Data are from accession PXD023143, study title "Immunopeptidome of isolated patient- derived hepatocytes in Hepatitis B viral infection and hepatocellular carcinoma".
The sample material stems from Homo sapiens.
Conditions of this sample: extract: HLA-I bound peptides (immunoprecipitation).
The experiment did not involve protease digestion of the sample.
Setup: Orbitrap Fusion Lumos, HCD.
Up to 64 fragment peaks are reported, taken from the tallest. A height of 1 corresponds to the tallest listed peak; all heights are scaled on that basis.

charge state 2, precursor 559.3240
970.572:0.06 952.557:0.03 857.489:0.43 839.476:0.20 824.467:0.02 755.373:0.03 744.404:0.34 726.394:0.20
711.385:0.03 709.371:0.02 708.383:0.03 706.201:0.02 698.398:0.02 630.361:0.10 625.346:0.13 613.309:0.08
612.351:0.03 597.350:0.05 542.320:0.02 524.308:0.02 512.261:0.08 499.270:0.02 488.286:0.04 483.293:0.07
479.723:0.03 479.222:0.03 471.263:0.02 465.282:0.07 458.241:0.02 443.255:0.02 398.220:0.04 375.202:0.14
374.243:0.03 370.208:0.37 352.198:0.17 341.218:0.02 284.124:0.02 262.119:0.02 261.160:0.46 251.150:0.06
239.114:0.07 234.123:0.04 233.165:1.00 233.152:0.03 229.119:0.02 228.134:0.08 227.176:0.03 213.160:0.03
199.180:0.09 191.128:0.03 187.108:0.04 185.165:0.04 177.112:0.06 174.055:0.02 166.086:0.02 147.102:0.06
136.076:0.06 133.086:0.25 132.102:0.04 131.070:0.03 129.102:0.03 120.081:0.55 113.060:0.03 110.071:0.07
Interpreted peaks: 233.17 a2, 120.08 imm F, 261.16 b2, 857.49 y7, 370.21 y3, 744.40 y6, 839.48 y7-H2O, 726.39 y6-H2O, 352.20 y3-H2O, 375.20 INF internal, 630.36 y5, 199.18 LI-CO internal, 512.26 NFIH internal, 228.13 IN internal, 110.07 imm H, 465.28 y4-H2O, 483.29 y4, 239.11 HT internal, 251.15 IH internal, 970.57 y8, 488.29 b4, 132.10 y1, 398.22 FIH internal, 234.12 NF-CO internal, 233.15 y2, 612.35 y5-H2O, 227.18 LI internal, 952.56 y8-H2O, 374.24 b3, 262.12 NF internal, 443.26 b7++, 341.22 LIN internal, 471.26 b4-NH3
Best match: FLINFIHTL, probability 99%
Mods: none; Elemental formula: C56H84N12O12; Precursor error: +0.3 ppm; Explained intensity: 79%; Backbone bonds with an ion: 8 of 8; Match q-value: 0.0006; Taxon: Homo sapiens; Order not shown by the fragments: none